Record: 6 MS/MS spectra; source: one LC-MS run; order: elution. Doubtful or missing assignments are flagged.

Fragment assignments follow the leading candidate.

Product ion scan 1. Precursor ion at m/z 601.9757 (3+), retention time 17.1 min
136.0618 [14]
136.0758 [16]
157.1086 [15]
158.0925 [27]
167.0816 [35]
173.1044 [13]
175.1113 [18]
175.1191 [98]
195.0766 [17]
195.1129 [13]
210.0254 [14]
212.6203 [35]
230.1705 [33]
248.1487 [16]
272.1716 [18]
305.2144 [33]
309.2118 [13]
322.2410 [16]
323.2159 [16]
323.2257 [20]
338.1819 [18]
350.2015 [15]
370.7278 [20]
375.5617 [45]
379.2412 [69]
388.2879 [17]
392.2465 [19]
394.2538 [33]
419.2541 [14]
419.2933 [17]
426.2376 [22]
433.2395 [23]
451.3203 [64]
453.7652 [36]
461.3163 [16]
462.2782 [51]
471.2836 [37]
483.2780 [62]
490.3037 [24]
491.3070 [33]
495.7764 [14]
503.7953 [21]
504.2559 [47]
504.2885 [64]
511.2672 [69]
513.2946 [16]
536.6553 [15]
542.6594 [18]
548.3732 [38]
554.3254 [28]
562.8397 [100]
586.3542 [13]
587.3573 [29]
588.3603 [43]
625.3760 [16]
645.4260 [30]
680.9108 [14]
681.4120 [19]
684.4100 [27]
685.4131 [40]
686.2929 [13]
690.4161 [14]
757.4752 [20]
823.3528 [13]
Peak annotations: nothing assigned
ID: none found

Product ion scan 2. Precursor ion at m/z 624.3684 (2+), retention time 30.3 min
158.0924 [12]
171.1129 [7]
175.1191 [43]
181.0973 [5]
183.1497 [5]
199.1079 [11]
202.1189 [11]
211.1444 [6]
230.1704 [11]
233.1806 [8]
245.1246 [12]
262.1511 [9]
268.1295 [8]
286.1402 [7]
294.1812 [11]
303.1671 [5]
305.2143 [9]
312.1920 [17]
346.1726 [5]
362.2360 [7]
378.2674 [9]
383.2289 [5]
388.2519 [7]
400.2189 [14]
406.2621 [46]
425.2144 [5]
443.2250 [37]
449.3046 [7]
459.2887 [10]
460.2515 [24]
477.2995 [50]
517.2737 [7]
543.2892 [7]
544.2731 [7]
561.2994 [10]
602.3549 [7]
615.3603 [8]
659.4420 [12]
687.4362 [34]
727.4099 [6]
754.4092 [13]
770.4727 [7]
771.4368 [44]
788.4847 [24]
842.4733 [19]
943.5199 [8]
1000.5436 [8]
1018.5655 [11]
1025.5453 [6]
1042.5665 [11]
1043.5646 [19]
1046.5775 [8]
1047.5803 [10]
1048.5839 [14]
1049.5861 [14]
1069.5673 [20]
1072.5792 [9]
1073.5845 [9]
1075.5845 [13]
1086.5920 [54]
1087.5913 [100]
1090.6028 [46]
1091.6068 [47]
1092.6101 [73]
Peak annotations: 158.09 [y1-NH3], 175.12 [y1], 305.21 [cleaved tag], 378.27 [a1], 406.26 [b1], 449.30 [a2], 459.29 [b2-H2O], 477.30 [b2], 543.29 [y5-H2O], 544.27 [y5-NH3], 561.30 [y5], 615.36 [precursor-H2O++], 659.44 [a4], 687.44 [b4], 754.41 [y7-NH3], 771.44 [y7], 842.47 [y8]
ID: [+304.2071]-TAPLSTTPR, probability 0.45 or [+304.2071]-TAPLTSTPR, probability 0.10

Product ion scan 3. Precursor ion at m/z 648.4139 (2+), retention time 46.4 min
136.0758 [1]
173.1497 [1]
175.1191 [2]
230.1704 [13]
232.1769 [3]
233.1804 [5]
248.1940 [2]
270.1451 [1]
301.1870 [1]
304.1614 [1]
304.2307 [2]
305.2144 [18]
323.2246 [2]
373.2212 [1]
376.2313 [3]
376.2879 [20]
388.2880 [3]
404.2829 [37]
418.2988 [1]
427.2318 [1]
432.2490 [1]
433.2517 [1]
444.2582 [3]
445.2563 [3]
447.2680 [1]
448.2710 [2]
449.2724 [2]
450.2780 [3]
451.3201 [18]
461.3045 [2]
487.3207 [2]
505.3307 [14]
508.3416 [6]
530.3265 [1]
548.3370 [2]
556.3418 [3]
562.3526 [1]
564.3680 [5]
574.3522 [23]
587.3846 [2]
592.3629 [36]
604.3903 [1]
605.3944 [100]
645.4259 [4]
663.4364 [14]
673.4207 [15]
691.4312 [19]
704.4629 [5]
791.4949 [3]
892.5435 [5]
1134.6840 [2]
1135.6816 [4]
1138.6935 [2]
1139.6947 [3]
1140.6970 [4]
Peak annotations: 305.21 [cleaved tag], 376.29 [a1], 404.28 [b1], 451.32 [y1], 487.32 [b2-H2O], 505.33 [b2], 508.34 [y2], 564.37 [a3], 574.35 [b3-H2O], 587.38 [y3-H2O], 592.36 [b3], 605.39 [y3], 663.44 [a4], 673.42 [b4-H2O], 691.43 [b4], 704.46 [y4], 791.49 [y5], 892.54 [y6]
ID: [+304.2071]-VTSVPGK[+304.2071], probability 0.90
Mass error: +2.1 ppm
Intensity explained: 79%
Stretches of unproven order: none

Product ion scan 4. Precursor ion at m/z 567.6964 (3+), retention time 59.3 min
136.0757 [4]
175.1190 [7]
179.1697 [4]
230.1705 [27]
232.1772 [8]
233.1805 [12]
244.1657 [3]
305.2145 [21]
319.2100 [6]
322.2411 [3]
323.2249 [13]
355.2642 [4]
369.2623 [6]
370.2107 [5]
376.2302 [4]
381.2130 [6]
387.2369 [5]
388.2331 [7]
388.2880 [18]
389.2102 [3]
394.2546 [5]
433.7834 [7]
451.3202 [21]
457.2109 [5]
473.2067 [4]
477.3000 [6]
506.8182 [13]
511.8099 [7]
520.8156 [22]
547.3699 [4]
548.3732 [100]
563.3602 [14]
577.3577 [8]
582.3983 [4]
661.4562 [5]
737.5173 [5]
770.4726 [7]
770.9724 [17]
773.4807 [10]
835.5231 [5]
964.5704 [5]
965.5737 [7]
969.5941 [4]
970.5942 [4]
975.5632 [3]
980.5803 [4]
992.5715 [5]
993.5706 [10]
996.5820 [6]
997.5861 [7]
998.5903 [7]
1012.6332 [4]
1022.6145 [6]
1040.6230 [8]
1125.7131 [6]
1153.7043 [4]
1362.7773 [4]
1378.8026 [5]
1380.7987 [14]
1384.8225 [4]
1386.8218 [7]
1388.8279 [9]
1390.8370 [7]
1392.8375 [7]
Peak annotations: 305.21 [cleaved tag], 369.26 [b1++], 433.78 [b2++], 451.32 [y1], 548.37 [y2], 577.36 [b5++], 737.52 [b1], 835.52 [y5], 964.57 [y6], 1125.71 [a5], 1153.70 [b5]
ID: [+304.2071]-K[+304.2071]ETSVPK[+304.2071], probability 0.30

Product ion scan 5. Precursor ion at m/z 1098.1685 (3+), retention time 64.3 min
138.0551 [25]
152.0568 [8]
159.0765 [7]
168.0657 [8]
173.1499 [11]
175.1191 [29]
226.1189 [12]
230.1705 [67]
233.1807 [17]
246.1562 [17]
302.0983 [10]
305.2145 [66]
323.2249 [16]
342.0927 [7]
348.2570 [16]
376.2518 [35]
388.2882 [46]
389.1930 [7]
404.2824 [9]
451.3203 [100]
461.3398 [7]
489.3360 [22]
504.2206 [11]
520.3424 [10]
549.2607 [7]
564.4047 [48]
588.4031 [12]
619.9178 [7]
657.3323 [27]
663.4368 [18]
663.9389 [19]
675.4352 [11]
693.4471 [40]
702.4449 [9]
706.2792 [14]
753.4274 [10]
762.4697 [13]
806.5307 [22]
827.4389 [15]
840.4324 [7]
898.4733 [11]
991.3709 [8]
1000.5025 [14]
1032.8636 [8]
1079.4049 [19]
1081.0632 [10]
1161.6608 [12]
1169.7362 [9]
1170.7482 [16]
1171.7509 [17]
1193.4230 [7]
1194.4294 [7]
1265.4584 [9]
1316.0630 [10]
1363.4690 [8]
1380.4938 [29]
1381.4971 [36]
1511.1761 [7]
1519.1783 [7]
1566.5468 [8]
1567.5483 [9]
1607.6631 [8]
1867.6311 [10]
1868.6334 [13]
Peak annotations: nothing assigned
ID: no peptide assigned

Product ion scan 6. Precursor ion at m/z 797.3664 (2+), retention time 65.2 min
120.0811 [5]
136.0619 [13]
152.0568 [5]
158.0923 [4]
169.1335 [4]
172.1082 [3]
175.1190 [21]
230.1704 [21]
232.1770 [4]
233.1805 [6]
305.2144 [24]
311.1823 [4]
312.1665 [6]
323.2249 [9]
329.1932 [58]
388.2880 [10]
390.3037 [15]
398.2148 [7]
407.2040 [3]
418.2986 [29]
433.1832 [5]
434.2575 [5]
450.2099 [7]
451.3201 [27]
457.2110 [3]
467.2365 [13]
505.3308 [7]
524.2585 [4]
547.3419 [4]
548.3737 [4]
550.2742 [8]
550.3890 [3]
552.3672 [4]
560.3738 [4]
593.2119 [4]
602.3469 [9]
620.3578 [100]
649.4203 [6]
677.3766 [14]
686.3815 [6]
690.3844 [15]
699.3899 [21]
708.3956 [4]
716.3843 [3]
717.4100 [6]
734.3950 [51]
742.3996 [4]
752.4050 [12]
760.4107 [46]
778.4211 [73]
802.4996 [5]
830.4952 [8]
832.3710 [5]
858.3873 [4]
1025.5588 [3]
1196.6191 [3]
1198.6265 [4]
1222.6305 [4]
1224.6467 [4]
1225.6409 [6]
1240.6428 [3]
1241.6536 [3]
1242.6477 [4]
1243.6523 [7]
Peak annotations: 158.09 [y1-NH3], 175.12 [y1], 305.21 [cleaved tag], 311.18 [y3-H2O], 312.17 [y3-NH3], 329.19 [y3], 390.30 [a1], 398.21 [y4-H3PO4], 418.30 [b1], 505.33 [b2], 602.35 [b3-H2O], 620.36 [b3], 717.41 [b4], 802.50 [a5], 830.50 [b5]
ID: [+304.2071]-ISDPLTS[+79.9663]S[+79.9663]PGR, probability 0.70 or [+304.2071]-ISDPLT[+79.9663]SS[+79.9663]PGR, probability 0.30

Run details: The sample is from Mus musculus. The sample: run type: fraction series; material: leukemia cells from xenograft; health: CRLF2-rearranged Ph-like B-cell acute lymphoblastic leukemia; treatment: ruxolitinib in vivo; extract: TiO2 phosphopeptide enrichment; mixed channels: ruxolitinib 0, 3, 7, 28, 56 days in two xenograft models; fraction: 18. Digestion enzyme: trypsin. Instrument and fragmentation method: Q Exactive HF, HCD.